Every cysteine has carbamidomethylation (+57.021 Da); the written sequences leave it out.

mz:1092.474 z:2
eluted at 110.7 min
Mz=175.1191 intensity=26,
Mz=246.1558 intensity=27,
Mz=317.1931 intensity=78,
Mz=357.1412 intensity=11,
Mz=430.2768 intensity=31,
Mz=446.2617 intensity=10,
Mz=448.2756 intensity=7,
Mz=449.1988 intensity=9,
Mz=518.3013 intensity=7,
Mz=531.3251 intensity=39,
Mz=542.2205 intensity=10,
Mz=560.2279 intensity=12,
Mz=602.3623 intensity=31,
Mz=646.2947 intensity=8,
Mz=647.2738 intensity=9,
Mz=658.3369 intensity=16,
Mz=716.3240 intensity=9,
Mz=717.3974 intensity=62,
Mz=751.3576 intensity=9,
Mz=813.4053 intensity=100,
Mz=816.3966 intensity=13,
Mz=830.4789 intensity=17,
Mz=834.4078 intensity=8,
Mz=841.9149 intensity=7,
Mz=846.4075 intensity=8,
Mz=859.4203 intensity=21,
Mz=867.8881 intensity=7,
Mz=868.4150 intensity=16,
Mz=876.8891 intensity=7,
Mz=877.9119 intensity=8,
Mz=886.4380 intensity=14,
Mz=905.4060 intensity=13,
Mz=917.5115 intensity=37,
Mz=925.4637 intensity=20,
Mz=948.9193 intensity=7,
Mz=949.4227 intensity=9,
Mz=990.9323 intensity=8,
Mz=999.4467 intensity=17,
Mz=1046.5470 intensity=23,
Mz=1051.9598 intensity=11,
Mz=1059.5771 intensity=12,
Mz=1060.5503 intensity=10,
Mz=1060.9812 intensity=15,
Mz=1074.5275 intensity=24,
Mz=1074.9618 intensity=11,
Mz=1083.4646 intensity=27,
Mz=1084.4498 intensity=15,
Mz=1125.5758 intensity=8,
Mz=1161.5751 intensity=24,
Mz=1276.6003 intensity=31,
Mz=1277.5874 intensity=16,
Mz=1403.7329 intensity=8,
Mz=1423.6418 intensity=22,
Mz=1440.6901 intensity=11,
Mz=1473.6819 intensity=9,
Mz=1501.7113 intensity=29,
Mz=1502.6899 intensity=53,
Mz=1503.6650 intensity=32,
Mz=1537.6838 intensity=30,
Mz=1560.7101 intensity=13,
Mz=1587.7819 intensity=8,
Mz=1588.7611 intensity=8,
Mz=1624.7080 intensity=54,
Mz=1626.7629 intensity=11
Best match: GETSGQSNM[Oxidation]DDESIDATIAAR
Match probability: 99%
Other possibilities: none close
Molecular formula: C84H138N26O40S | Matched intensity: 54% | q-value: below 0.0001
Explained peaks:
Mz=175.1191 intensity=26 annotation=y1,
Mz=246.1558 intensity=27 annotation=y2,
Mz=317.1931 intensity=78 annotation=y3,
Mz=357.1412 intensity=11 annotation=b4-H2O,
Mz=430.2768 intensity=31 annotation=y4,
Mz=446.2617 intensity=10 annotation=unknown,
Mz=448.2756 intensity=7 annotation=unknown,
Mz=449.1988 intensity=9 annotation=unknown,
Mz=518.3013 intensity=7 annotation=unknown,
Mz=531.3251 intensity=39 annotation=y5,
Mz=542.2205 intensity=10 annotation=b6-H2O,
Mz=560.2279 intensity=12 annotation=b6,
Mz=602.3623 intensity=31 annotation=y6,
Mz=646.2947 intensity=8 annotation=unknown,
Mz=647.2738 intensity=9 annotation=unknown,
Mz=658.3369 intensity=16 annotation=unknown,
Mz=716.3240 intensity=9 annotation=unknown,
Mz=717.3974 intensity=62 annotation=y7,
Mz=751.3576 intensity=9 annotation=unknown,
Mz=813.4053 intensity=100 annotation=unknown,
Mz=816.3966 intensity=13 annotation=unknown,
Mz=830.4789 intensity=17 annotation=y8,
Mz=834.4078 intensity=8 annotation=unknown,
Mz=841.9149 intensity=7 annotation=unknown,
Mz=846.4075 intensity=8 annotation=unknown,
Mz=859.4203 intensity=21 annotation=unknown,
Mz=867.8881 intensity=7 annotation=y16-H2O^2+,
Mz=868.4150 intensity=16 annotation=unknown,
Mz=876.8891 intensity=7 annotation=y16^2+,
Mz=877.9119 intensity=8 annotation=unknown,
Mz=886.4380 intensity=14 annotation=unknown,
Mz=905.4060 intensity=13 annotation=y17^2+,
Mz=917.5115 intensity=37 annotation=y9,
Mz=925.4637 intensity=20 annotation=unknown,
Mz=948.9193 intensity=7 annotation=y18^2+,
Mz=949.4227 intensity=9 annotation=y18^2+ iso1,
Mz=990.9323 intensity=8 annotation=y19-NH3^2+,
Mz=999.4467 intensity=17 annotation=y19^2+,
Mz=1046.5470 intensity=23 annotation=y10,
Mz=1051.9598 intensity=11 annotation=unknown,
Mz=1059.5771 intensity=12 annotation=unknown,
Mz=1060.5503 intensity=10 annotation=unknown,
Mz=1060.9812 intensity=15 annotation=unknown,
Mz=1074.5275 intensity=24 annotation=unknown,
Mz=1074.9618 intensity=11 annotation=unknown,
Mz=1083.4646 intensity=27 annotation=prec-H2O^2+,
Mz=1084.4498 intensity=15 annotation=unknown,
Mz=1125.5758 intensity=8 annotation=unknown,
Mz=1161.5751 intensity=24 annotation=y11,
Mz=1276.6003 intensity=31 annotation=y12,
Mz=1277.5874 intensity=16 annotation=unknown,
Mz=1403.7329 intensity=8 annotation=unknown,
Mz=1423.6418 intensity=22 annotation=y13,
Mz=1440.6901 intensity=11 annotation=unknown,
Mz=1473.6819 intensity=9 annotation=y14-CH4SO,
Mz=1501.7113 intensity=29 annotation=unknown,
Mz=1502.6899 intensity=53 annotation=unknown,
Mz=1503.6650 intensity=32 annotation=unknown,
Mz=1537.6838 intensity=30 annotation=y14,
Mz=1560.7101 intensity=13 annotation=y15-CH4SO,
Mz=1587.7819 intensity=8 annotation=unknown,
Mz=1588.7611 intensity=8 annotation=unknown,
Mz=1624.7080 intensity=54 annotation=y15,
Mz=1626.7629 intensity=11 annotation=unknown

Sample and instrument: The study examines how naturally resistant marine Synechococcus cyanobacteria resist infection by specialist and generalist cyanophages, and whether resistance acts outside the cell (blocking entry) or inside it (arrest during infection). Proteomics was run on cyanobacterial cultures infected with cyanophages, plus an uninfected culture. The proteins were cleaved with trypsin. Instrument and fragmentation method: Q Exactive, HCD.